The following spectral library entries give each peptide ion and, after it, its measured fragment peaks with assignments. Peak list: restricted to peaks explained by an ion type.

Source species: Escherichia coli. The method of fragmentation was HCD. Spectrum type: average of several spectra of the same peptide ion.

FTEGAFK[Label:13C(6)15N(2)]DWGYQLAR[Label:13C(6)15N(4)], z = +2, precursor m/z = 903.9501
101.071	163 = imm. Q
102.055	120 = imm. E
120.081	999 = imm. F
129.066	74 = GA internal
136.075	587 = imm. Y
159.091	169 = imm. W
185.127	405 = y1
187.071	99 = EG internal
203.102	68 = TE-CO internal
213.087	114 = TE-H2O internal
221.128	197 = a2
231.097	96 = TE internal
231.113	255 = b2-H2O
240.097	65 = EGA-H2O internal
249.123	121 = b2
256.164	84 = y2
258.108	96 = EGA internal
270.108	59 = TEG-H2O internal
284.184	101 = FK[Label:13C(6)15N(2)] internal
288.118	175 = TEG internal
292.128	111 = YQ internal
349.149	65 = GYQ internal
359.134	55 = DWG internal
359.155	58 = TEGA internal
369.248	67 = y3
488.213	60 = b5-H2O
497.306	69 = y4
660.371	65 = y5
717.390	290 = y6
1018.496	400 = y8
1154.605	190 = y9
1301.673	127 = y10
1429.732	64 = y12
Chance of being right: 0.99

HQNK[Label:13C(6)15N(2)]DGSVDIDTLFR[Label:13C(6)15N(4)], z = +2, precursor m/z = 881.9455
101.071	62 = imm. Q
110.071	999 = imm. H
120.081	103 = imm. F
185.127	265 = y1
215.138	41 = TL internal
248.113	129 = b2-H2O
249.097	296 = b2-NH3
266.124	280 = b2
332.195	49 = y2
344.145	38 = DID internal
362.156	111 = b3-H2O
445.278	42 = y3
546.326	514 = y4
613.291	29 = b5-H2O
661.353	63 = y5
774.436	289 = y6
804.906	28 = y14-NH3^2+
889.463	99 = y7
988.531	51 = y8
1075.562	42 = y9
1132.584	284 = y10
1247.611	140 = y11
1383.719	60 = y12
1480.736	32 = y13-NH3
1497.762	94 = y13
Chance of being right: 0.99